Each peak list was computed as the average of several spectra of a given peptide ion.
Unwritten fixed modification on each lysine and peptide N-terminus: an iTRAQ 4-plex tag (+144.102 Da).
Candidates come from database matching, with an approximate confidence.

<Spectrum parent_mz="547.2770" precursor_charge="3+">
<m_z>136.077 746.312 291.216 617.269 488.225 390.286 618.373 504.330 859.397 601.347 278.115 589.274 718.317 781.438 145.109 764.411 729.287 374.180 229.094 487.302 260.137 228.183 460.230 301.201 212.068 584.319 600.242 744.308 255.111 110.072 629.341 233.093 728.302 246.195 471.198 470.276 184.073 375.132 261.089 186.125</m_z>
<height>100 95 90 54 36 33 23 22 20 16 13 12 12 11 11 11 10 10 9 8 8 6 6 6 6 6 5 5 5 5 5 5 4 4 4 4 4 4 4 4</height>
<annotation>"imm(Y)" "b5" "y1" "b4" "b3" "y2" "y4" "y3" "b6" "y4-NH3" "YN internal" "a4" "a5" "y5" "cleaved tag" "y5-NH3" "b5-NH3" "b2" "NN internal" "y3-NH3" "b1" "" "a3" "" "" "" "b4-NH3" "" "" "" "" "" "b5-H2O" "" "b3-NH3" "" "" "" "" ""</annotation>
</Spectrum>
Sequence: DNNEEIYNNVK, probability 99%
Modifications: only the fixed ones | Elemental formula: C64[13C]6H110N18[15N]2O25 | Calculated mass: 1638.8093 Da | Intensity explained: 90% | Order taken from the database: none

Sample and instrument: This sample is of Plasmodium falciparum origin. Tandem mass spectra were obtained by HCD.